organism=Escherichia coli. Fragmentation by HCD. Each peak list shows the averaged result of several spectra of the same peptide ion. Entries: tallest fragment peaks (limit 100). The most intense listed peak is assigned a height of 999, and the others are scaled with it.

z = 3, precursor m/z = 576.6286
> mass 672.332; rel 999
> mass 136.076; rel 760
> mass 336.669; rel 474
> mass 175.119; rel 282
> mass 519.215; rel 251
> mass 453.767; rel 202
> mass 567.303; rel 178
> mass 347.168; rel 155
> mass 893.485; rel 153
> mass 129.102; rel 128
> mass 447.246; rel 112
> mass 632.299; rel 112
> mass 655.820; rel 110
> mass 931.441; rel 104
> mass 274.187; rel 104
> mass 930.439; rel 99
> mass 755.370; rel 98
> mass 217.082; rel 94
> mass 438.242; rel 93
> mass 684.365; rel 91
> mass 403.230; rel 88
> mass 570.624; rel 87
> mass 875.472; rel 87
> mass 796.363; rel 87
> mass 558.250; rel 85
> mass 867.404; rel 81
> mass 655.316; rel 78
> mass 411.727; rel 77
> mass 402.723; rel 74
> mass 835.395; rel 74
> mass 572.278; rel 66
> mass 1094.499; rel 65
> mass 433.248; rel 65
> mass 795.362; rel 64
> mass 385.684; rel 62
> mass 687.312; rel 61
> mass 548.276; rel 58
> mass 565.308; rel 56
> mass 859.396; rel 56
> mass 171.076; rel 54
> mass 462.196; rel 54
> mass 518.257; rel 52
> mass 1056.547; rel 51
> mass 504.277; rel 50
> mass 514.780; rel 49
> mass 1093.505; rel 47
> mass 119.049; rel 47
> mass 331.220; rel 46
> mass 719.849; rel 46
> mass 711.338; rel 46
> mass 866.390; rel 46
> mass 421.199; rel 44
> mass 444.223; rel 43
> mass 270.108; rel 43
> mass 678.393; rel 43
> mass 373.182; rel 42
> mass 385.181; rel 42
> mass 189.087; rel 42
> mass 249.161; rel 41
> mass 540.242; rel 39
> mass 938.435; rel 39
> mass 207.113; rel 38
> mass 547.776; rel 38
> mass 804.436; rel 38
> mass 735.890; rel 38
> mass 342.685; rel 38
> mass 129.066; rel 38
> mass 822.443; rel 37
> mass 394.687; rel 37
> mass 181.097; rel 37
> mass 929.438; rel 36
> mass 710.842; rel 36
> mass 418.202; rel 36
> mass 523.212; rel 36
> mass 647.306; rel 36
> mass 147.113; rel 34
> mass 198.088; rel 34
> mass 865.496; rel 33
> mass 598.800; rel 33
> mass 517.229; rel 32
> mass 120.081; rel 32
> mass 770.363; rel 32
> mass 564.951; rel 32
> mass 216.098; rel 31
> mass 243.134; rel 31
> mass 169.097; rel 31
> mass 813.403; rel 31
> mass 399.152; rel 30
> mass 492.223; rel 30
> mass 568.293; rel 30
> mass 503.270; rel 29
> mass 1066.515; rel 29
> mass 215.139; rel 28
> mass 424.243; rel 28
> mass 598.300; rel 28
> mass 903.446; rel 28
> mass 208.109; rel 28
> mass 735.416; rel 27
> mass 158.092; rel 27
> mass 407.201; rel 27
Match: IKHEIGS[+57.0215]AYPGDEVR
Probability: 98%
Modifications: carbamidomethylation on S7 | Elemental formula: C75H118N22O25 | Calculated monoisotopic mass: 1726.8638 Da | Cleavages seen: 8 of 14
Fragment assignments: 175.119: y1 | 274.187: y2 | 403.230: y3 | 518.257: y4 | 672.332: y6 | 336.669: y6++ | 835.395: y7 | 418.202: y7++ | 678.393: b6 | 822.443: b7 | 411.727: b7++ | 893.485: b8 | 447.246: b8++ | 1056.547: b9 | 158.092: y1-NH3 | 558.250: y5-NH3 | 517.229: y9-NH3++ | 804.436: b7-H2O | 402.723: b7-H2O++ | 875.472: b8-H2O | 438.242: b8-H2O++ | 568.293: b10-H2O++ | 865.496: a8 | 570.624: p-H2O+++ | 198.088: int S[+57.0215]A-H2O | 215.139: int EI-CO | 216.098: int S[+57.0215]A | 243.134: int EI | 270.108: int PGD | 399.152: int PGDE | 136.076: imm Y